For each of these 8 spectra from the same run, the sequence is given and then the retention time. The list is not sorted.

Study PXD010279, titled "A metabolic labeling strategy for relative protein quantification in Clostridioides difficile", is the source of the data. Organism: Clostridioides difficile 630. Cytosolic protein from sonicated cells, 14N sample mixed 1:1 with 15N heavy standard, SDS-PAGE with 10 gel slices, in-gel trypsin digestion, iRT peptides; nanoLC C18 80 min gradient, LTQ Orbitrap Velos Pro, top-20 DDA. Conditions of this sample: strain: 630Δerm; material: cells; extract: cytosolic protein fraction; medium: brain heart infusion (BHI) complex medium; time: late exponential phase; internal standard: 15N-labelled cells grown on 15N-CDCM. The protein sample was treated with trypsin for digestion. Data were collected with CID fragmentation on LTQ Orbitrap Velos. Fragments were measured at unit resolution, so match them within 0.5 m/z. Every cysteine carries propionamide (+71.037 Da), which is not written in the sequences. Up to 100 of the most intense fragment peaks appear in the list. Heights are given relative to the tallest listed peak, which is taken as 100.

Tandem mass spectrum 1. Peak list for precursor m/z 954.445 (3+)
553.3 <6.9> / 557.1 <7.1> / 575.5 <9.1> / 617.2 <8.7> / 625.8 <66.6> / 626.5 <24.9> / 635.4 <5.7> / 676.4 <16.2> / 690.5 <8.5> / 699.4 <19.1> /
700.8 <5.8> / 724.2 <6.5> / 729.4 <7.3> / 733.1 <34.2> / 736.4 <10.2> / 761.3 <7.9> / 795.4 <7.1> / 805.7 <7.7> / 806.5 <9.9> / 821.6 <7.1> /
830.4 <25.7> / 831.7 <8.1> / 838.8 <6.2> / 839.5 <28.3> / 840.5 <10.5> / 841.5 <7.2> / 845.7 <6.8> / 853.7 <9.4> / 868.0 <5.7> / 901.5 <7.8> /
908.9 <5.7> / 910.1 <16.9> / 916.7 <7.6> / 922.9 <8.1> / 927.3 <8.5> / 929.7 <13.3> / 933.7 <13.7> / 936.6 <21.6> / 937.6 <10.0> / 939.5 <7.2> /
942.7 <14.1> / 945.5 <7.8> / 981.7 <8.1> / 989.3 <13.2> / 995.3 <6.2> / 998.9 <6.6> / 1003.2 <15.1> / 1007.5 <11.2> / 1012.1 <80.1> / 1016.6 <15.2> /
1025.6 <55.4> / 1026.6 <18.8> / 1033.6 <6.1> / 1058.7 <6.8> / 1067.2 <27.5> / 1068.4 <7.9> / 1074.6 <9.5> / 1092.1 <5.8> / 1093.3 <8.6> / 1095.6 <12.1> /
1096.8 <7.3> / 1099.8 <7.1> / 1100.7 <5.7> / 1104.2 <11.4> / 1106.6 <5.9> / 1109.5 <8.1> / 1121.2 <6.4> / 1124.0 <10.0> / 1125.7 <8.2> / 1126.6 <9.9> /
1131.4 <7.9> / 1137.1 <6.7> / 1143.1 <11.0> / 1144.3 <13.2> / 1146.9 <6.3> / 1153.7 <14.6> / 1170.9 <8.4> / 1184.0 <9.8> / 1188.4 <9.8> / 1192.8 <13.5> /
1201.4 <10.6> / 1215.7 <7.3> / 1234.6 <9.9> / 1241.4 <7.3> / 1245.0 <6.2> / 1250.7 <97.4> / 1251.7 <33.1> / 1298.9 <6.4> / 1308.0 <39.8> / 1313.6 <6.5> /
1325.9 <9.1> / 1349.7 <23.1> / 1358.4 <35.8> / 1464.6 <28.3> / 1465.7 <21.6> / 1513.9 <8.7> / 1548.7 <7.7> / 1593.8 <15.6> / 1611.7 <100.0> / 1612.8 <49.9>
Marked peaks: 575.5 [y5+] | 676.4 [y6+] | 839.5 [y7+] | 1025.6 [y8+] | 1153.7 [y9+] | 1250.7 [y10+] | 625.8 [y10++] | 699.4 [y11++] | 1016.6 [y16++] | 1067.2 [y17++] | 1124.0 [y18++] | 1188.4 [y19++] | 729.4 [b6+] | 830.4 [b7+] | 553.3 [b9++] | 1234.6 [b10+] | 1464.6 [b12+] | 733.1 [b12++] | 1611.7 [b13+] | 806.5 [b13++] | 1012.1 [b16++] | 1144.3 [b18++] | 1201.4 [b19++] | 1308.0 [b21++] | 1358.4 [b22++] | 821.6 [y7-H2O+] | 910.1 [b15-H2O++] | 1007.5 [y8-H2O+ or y16-H2O++] | 840.5 [y7+ iso1] | 1026.6 [y8+ iso1] | 1251.7 [y10+ iso1] | 1465.7 [b12+ iso1] | 1612.8 [b13+ iso1]
First choice: (-17.03)-QFVEEITKM(+15.99)EDDFPQWYTDVITK
Conf.: 0.99
tR = 77.0 min

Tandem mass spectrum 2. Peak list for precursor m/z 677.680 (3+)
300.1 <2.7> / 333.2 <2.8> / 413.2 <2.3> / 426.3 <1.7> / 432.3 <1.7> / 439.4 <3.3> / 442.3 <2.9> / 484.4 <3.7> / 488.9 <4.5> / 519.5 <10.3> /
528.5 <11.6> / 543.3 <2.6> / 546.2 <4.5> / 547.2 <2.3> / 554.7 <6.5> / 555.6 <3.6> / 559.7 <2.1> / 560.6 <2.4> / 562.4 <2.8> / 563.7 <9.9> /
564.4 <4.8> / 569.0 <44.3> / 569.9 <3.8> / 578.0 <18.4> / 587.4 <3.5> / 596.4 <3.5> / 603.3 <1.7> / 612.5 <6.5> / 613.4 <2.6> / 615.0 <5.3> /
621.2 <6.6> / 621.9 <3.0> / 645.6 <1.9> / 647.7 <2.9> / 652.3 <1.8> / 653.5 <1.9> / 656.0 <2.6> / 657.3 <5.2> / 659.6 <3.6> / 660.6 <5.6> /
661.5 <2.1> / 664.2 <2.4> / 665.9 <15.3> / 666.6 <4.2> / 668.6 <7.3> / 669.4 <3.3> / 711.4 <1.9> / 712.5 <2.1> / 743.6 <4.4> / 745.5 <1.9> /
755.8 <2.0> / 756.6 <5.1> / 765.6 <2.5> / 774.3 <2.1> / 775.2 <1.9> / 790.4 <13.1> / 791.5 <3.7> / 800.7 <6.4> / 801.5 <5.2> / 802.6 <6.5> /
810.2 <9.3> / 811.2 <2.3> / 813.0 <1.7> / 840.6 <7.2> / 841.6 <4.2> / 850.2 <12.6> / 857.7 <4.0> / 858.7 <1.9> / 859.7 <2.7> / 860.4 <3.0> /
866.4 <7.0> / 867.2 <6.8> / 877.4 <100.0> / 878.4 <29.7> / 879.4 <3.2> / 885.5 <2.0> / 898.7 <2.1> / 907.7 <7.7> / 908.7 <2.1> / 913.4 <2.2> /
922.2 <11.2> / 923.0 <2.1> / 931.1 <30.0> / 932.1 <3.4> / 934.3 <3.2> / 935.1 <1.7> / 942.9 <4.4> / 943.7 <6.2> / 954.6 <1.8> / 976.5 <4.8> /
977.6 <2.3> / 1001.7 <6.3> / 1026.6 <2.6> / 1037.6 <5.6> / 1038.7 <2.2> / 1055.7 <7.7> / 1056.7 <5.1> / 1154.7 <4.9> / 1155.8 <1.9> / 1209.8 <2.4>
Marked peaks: 333.2 [y3+] | 432.3 [y4+] | 790.4 [y7+] | 877.4 [y8+] | 976.5 [y9+] | 488.9 [y9++] | 596.4 [y11++] | 810.2 [y15++] | 931.1 [y17++] | 413.2 [b4+] | 484.4 [b5+] | 840.6 [b8+] | 954.6 [b9+] | 1055.7 [b10+] | 1154.7 [b11+] | 578.0 [b11++] | 850.2 [b16++] | 860.4 [y8-NH3+] | 922.2 [y17-H2O++] | 519.5 [b10-H2O++] | 569.0 [b11-H2O++] | 528.5 [b10++ or y5-H2O+] | 841.6 [b8+ iso1] | 878.4 [y8+ iso1] | 977.6 [y9+ iso1] | 1056.7 [b10+ iso1] | 1155.8 [b11+ iso1]
First choice: GIEIAKVENTVSDENVDAK
Conf.: 0.99
tR = 52.6 min

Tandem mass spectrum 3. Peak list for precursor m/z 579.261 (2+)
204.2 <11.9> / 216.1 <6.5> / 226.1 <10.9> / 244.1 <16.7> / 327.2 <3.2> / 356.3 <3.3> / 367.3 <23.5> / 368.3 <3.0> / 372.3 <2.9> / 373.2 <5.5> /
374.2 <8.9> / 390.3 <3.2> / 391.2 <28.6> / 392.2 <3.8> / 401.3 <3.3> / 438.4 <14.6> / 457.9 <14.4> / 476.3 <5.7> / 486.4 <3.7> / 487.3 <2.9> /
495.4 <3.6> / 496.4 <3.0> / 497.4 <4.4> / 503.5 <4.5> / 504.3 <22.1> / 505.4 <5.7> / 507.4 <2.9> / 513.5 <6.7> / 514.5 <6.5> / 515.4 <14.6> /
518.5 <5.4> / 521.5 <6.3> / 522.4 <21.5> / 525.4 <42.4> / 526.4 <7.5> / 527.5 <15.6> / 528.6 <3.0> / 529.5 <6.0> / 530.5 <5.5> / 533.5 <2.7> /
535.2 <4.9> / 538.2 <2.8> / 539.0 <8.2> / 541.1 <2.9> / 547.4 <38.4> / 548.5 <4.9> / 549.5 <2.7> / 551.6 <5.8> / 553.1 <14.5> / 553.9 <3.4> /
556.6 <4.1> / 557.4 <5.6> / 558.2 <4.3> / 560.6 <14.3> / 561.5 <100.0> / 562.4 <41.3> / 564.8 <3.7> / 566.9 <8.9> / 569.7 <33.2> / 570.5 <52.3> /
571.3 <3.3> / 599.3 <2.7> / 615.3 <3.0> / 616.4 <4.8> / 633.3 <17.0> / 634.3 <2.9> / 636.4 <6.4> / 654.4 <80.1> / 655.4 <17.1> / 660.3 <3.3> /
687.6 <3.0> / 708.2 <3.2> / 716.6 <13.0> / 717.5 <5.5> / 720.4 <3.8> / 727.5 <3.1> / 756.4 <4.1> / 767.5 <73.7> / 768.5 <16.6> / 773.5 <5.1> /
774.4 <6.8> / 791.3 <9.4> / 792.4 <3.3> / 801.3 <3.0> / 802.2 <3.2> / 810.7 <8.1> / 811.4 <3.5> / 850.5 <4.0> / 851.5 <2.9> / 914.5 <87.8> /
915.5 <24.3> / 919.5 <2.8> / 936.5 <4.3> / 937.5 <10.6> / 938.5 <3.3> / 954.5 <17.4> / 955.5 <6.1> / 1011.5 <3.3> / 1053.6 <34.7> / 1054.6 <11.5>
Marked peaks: 204.2 [y2+] | 367.3 [y3+] | 438.4 [y4+] | 525.4 [y5+] | 654.4 [y6+] | 767.5 [y7+] | 914.5 [y8+] | 457.9 [y8++] | 522.4 [y9++] | 244.1 [b2+] | 391.2 [b3+] | 504.3 [b4+] | 633.3 [b5+] | 720.4 [b6+] | 791.3 [b7+] | 954.5 [b8+] | 1011.5 [b9+] | 507.4 [y5-H2O+] | 636.4 [y6-H2O+] | 226.1 [b2-H2O+] | 373.2 [b3-H2O+] | 374.2 [b3-NH3+] | 486.4 [b4-H2O+] | 615.3 [b5-H2O+] | 616.4 [b5-NH3+] | 773.5 [b7-H2O+] | 774.4 [b7-NH3+] | 936.5 [b8-H2O+] | 937.5 [b8-NH3+] | 216.1 [a2+] | 476.3 [a4+] | 570.5 [precursor-H2O++] | 368.3 [y3+ iso1] | 392.2 [b3+ iso1] | 505.4 [b4+ iso1] | 526.4 [y5+ iso1] | 634.3 [b5+ iso1] | 655.4 [y6+ iso1] | 768.5 [y7+ iso1] | 792.4 [b7+ iso1] | 915.5 [y8+ iso1] | 938.5 [b8-NH3+ iso1] | 955.5 [b8+ iso1]
First choice: NEM(+15.99)IESAYGK
Conf.: 0.99
tR = 25.5 min

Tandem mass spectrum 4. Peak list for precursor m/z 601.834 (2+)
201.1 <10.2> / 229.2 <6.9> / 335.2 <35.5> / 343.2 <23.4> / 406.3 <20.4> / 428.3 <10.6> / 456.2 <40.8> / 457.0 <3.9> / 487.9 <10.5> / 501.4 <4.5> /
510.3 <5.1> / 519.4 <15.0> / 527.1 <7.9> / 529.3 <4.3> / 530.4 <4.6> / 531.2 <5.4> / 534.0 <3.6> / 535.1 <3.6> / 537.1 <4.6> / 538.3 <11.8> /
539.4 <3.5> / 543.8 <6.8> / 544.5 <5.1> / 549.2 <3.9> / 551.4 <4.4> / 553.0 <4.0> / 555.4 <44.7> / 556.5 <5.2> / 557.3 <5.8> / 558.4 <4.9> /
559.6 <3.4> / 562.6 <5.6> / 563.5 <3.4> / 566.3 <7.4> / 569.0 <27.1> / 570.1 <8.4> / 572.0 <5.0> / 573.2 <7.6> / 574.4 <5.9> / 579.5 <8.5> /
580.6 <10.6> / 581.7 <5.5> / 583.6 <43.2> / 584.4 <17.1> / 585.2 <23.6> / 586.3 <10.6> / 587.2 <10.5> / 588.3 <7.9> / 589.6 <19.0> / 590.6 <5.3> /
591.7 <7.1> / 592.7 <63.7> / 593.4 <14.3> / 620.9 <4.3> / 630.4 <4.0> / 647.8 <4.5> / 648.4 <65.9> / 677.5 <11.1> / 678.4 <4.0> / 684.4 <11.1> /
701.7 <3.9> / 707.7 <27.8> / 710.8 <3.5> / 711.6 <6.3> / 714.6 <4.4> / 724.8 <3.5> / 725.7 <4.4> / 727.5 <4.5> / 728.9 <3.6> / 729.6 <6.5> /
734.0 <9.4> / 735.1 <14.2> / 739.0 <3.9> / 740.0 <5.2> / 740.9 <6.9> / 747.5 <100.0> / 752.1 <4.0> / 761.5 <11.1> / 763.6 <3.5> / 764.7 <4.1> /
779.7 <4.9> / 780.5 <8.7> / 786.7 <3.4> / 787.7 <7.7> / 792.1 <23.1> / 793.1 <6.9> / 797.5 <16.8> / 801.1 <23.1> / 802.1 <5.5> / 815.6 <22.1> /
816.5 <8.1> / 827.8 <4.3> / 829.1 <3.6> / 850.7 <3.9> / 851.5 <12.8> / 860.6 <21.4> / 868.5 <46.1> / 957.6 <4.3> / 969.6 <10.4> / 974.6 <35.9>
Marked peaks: 335.2 [y3+] | 406.3 [y4+] | 519.4 [y5+] | 648.4 [y6+] | 747.5 [y7+] | 860.6 [y8+] | 974.6 [y9+] | 487.9 [y9++] | 229.2 [b2+] | 343.2 [b3+] | 456.2 [b4+] | 555.4 [b5+] | 684.4 [b6+] | 797.5 [b7+] | 868.5 [b8+] | 969.6 [b9+] | 501.4 [y5-H2O+] | 630.4 [y6-H2O+] | 538.3 [b5-NH3+] | 780.5 [b7-NH3+] | 851.5 [b8-NH3+] | 201.1 [a2+] | 428.3 [a4+] | 592.7 [precursor-H2O++] | 457.0 [b4+ iso1] | 539.4 [b5-NH3+ iso1] | 556.5 [b5+ iso1]
First choice: DLNLVELATSK
Conf.: 0.99
tR = 67.8 min

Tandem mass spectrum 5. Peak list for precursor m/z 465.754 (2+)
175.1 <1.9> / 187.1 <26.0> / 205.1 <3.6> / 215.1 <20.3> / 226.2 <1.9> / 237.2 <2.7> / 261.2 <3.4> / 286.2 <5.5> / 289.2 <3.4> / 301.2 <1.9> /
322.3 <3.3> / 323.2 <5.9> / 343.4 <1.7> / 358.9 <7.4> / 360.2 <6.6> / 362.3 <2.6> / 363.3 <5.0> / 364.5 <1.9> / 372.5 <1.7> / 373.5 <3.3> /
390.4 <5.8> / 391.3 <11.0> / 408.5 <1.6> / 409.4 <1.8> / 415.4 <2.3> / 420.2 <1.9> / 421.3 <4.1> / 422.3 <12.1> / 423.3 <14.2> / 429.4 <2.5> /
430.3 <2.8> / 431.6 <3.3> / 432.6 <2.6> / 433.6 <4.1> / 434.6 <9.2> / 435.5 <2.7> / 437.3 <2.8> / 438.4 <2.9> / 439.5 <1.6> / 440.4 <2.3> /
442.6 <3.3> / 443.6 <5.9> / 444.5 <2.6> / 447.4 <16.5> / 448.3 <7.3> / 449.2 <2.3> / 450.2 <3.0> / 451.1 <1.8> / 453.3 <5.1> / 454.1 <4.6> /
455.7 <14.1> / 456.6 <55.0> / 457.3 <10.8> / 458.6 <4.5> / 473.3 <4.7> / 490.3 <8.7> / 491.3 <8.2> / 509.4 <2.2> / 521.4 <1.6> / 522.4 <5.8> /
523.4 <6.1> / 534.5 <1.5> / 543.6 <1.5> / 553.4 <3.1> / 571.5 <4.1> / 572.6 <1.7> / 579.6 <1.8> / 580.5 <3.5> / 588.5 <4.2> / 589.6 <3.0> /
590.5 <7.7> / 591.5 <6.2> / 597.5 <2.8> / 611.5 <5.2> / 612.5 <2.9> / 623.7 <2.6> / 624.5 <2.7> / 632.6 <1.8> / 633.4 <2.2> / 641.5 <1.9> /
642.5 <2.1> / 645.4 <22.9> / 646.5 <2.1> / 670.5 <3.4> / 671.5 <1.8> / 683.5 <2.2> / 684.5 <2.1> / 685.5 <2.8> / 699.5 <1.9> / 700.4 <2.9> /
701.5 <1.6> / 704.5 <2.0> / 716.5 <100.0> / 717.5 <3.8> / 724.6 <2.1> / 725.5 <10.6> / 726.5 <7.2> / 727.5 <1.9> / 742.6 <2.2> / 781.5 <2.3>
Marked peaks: 289.2 [y2+] | 360.2 [y3+] | 473.3 [y4+] | 645.4 [y6+] | 716.5 [y7+] | 215.1 [b2+] | 286.2 [b3+] | 642.5 [b7+] | 553.4 [b6-H2O+] | 624.5 [b7-H2O+] | 187.1 [a2+] | 456.6 [precursor-H2O++] | 646.5 [y6+ iso1] | 717.5 [y7+ iso1]
First choice: TLAGDLANR
Conf.: 0.99
tR = 34.5 min

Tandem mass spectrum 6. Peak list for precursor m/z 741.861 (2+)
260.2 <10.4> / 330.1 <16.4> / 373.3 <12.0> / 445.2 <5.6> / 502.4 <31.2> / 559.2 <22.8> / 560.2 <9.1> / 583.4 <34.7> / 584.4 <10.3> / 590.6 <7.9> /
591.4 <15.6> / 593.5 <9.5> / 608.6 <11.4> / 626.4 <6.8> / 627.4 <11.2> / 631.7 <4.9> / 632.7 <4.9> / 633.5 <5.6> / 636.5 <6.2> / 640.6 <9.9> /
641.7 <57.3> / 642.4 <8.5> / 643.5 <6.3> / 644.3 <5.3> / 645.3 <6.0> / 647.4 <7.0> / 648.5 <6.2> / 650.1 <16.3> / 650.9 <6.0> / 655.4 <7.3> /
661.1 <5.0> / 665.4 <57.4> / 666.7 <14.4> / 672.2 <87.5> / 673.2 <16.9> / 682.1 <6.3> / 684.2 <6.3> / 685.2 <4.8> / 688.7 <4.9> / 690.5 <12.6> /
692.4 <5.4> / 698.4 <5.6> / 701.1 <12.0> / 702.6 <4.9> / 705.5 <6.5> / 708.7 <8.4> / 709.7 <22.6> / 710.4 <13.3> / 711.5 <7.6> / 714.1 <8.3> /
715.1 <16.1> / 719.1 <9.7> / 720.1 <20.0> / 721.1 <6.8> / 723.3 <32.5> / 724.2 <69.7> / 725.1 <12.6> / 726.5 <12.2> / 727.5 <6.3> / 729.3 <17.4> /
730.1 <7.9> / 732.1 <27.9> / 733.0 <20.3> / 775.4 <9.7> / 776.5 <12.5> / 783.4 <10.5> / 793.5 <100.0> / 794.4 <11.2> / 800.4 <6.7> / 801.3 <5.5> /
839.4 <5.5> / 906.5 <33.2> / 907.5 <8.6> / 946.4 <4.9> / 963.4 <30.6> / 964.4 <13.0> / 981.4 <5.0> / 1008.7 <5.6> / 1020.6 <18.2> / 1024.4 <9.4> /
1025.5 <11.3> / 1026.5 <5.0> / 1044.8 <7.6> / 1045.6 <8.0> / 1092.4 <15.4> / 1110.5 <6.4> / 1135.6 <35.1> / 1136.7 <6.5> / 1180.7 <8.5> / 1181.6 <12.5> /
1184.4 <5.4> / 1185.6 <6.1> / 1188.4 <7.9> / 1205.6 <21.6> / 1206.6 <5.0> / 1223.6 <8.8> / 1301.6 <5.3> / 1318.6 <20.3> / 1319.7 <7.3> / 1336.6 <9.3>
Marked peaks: 260.2 [y2+] | 373.3 [y3+] | 502.4 [y4+] | 665.4 [y5+] | 793.5 [y6+] | 906.5 [y7+] | 1020.6 [y8+] | 1135.6 [y9+] | 641.7 [y10++] | 981.4 [b8+] | 1110.5 [b9+] | 1223.6 [b10+] | 1336.6 [b11+] | 647.4 [y5-H2O+] | 775.4 [y6-H2O+] | 776.5 [y6-NH3+] | 330.1 [b3-H2O+] | 445.2 [b4-H2O+] | 559.2 [b5-H2O+] | 672.2 [b6-H2O+] | 800.4 [b7-H2O+] | 963.4 [b8-H2O+] | 1092.4 [b9-H2O+] | 1205.6 [b10-H2O+] | 1318.6 [b11-H2O+] | 673.2 [b6-H2O+ iso1] | 794.4 [y6+ iso1] | 907.5 [y7+ iso1] | 1136.7 [y9+ iso1]
First choice: EAM(+15.99)DNIQYEIIK
Conf.: 0.99
tR = 48.4 min

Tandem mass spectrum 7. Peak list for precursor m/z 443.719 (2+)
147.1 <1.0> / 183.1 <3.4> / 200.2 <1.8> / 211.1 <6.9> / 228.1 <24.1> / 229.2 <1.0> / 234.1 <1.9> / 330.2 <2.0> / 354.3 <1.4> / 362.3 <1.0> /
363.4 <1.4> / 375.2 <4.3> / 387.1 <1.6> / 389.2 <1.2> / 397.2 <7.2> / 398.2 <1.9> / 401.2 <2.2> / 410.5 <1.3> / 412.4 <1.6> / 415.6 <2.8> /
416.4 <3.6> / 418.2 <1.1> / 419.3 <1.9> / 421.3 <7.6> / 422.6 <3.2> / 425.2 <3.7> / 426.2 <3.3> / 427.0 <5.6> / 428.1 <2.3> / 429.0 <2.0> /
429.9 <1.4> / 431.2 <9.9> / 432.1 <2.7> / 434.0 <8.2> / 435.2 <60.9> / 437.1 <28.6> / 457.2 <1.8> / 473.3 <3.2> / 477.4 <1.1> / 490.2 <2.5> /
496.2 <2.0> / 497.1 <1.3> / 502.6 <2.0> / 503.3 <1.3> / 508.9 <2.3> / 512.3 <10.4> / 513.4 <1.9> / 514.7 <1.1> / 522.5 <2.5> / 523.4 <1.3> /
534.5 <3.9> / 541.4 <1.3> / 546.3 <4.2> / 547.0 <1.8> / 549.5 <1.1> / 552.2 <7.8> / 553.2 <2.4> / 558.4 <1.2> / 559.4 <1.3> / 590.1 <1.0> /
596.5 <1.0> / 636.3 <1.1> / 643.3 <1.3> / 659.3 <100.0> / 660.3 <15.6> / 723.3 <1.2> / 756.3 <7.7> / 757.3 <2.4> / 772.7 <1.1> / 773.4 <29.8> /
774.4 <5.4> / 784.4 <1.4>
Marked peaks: 397.2 [y3+] | 512.3 [y4+] | 659.3 [y5+] | 773.4 [y6+] | 228.1 [b2+] | 375.2 [b3+] | 490.2 [b4+] | 756.3 [y6-NH3+] | 211.1 [b2-NH3+] | 473.3 [b4-NH3+] | 435.2 [precursor-H2O++] | 398.2 [y3+ iso1] | 513.4 [y4+ iso1] | 660.3 [y5+ iso1] | 757.3 [y6-NH3+ iso1] | 774.4 [y6+ iso1]
First choice: INFDYSK
Conf.: 0.99
tR = 38.4 min

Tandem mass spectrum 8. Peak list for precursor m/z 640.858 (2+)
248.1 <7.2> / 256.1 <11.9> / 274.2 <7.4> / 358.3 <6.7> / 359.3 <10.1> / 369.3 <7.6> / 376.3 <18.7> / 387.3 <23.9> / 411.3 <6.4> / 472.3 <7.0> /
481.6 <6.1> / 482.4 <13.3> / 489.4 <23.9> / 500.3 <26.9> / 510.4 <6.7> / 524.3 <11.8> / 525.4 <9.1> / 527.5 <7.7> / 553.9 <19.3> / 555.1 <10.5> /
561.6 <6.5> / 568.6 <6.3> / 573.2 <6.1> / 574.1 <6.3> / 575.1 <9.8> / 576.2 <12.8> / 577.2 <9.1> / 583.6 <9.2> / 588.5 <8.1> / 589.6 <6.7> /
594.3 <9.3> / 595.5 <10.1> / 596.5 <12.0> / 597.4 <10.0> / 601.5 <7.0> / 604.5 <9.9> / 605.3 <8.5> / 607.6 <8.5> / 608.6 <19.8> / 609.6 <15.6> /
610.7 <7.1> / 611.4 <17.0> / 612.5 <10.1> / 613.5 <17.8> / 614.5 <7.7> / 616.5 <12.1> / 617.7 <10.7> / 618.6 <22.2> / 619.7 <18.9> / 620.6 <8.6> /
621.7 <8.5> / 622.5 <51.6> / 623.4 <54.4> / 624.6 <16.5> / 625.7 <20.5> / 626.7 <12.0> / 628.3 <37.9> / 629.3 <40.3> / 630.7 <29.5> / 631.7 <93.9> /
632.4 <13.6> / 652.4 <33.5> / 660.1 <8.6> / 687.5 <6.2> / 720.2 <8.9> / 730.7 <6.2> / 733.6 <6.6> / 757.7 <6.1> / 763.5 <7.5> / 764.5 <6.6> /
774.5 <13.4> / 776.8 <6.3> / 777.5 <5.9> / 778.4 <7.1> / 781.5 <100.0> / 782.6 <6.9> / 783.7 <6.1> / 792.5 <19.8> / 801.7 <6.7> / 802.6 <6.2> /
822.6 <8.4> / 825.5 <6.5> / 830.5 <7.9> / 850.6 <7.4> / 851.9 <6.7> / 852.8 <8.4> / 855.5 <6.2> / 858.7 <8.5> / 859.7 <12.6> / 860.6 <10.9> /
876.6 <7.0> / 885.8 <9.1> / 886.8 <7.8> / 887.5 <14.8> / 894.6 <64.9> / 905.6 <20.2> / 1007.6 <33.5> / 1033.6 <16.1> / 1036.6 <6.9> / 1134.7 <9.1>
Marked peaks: 248.1 [y2+] | 376.3 [y3+] | 489.4 [y4+] | 652.4 [y5+] | 781.5 [y6+] | 894.6 [y7+] | 1007.6 [y8+] | 553.9 [y9++] | 274.2 [b3+] | 387.3 [b4+] | 500.3 [b5+] | 629.3 [b6+] | 792.5 [b7+] | 905.6 [b8+] | 1033.6 [b9+] | 1134.7 [b10+] | 358.3 [y3-H2O+] | 763.5 [y6-H2O+] | 876.6 [y7-H2O+] | 256.1 [b3-H2O+] | 369.3 [b4-H2O+] | 482.4 [b5-H2O+] | 611.4 [b6-H2O+] | 774.5 [b7-H2O+] | 887.5 [b8-H2O+] | 359.3 [a4+ or y3-NH3+] | 631.7 [precursor-H2O++] | 782.6 [y6+ iso1]
First choice: SSVLIEYIQTK
Conf.: 0.99
tR = 56.2 min